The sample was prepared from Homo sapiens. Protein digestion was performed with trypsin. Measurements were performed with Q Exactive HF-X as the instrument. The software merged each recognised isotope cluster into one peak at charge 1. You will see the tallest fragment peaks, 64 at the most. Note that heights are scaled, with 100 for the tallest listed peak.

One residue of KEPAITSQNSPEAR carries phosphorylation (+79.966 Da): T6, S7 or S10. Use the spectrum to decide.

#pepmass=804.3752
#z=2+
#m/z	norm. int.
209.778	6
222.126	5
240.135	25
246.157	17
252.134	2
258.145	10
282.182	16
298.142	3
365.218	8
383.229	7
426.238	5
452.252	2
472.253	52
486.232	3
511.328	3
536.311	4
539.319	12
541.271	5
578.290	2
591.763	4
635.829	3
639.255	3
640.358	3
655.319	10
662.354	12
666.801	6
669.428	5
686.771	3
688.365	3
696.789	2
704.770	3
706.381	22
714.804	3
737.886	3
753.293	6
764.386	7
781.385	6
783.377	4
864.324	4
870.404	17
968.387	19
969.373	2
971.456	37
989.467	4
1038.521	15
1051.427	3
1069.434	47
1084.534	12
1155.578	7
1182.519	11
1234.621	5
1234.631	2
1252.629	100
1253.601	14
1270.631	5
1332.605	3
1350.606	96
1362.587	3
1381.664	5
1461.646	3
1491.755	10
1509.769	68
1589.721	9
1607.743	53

The modification lies on S10, hence KEPAITSQNS(+79.97)PEAR. S10, not S7, is consistent with y5 at 639.255 and y6 at 753.293. The site that agrees with y5 at 639.255, y6 at 753.293 and y8 at 968.387 is S10 and not T6.

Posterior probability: 99%
Peak assignments:
b2-H2O: 240.14
y2: 246.16
b2: 258.15
internal PAI: 282.18
internal EPA: 298.14
internal PAIT: 383.23
b4: 426.24
y4: 472.25
y9-H3PO4 2+: 486.23
a5: 511.33
b5: 539.32
y5-H3PO4: 541.27
y11-H3PO4 2+: 578.29
y10 2+: 591.76
y5: 639.26
y6-H3PO4: 655.32
y12-H2O 2+: 666.80
y6: 753.29
y7-H3PO4: 783.38
y7-NH3: 864.32
y8-H3PO4: 870.40
y8: 968.39
y9-H3PO4: 971.46
b10-H3PO4: 1038.52
y9-H2O: 1051.43
y9: 1069.43
y10-H3PO4: 1084.53
y11-H3PO4: 1155.58
y10: 1182.52
y12-H3PO4: 1252.63
y12-H2O: 1332.61
y12: 1350.61
b12: 1362.59
y13-H3PO4: 1381.66
y13-H2O: 1461.65
precursor: 1607.74